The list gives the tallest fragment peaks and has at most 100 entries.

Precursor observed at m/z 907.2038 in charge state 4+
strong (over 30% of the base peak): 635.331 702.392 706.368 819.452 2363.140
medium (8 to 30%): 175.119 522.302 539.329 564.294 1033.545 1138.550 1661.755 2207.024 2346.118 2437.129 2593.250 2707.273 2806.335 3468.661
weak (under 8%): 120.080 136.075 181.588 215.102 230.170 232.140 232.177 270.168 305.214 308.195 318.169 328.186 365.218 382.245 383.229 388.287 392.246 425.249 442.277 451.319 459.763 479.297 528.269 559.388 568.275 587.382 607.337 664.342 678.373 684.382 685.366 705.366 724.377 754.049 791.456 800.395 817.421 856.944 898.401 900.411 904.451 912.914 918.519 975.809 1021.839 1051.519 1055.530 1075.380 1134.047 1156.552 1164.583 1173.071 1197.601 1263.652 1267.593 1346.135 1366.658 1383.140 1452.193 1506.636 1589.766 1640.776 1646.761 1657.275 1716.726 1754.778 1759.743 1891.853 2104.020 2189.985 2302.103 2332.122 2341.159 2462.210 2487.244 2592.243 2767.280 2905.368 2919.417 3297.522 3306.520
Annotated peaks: {"120.08": "immonium F", "136.08": "immonium Y", "175.12": "y1", "215.10": "VD internal", "232.14": "y2", "305.21": "whole tag", "328.19": "IVD internal", "392.25": "b1", "425.25": "y4-NH3", "442.28": "y4", "564.29": "b3", "587.38": "GK[+304.2071]P internal", "607.34": "a4", "635.33": "b4", "678.37": "a5", "706.37": "b5", "791.46": "a6", "819.45": "b6", "918.52": "b7", "1033.55": "b8", "1164.58": "b9", "1173.07": "y18-H2O++", "1263.65": "b10", "1452.19": "y23-NH3++", "2346.12": "y18-NH3", "2363.14": "y18", "2462.21": "y19", "2593.25": "y20"}
Best hit: [+304.2071]-SGDAAIVDMVP[+15.9949]GK[+304.2071]PM[+15.9949]C[+57.0215]VESFSDYSPLGR
Match probability: 0.80
Lower-ranked matches: [+304.2071]-SGDAAIVDMVPGK[+304.2071]P[+15.9949]M[+15.9949]C[+57.0215]VESFSDYSPLGR 0.10
Same sequence; the site is what is uncertain.
From protein: Elongation factor 1-alpha (Eef1a1, Q3TII3) | Species: Mus musculus

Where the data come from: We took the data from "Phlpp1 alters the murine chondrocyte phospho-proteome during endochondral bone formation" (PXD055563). Sample species: Mus musculus. Experimental condition: material: chondrocytes; extract: total protein (unenriched); fraction: 04. The protease here was trypsin. Acquired on Orbitrap Fusion Lumos.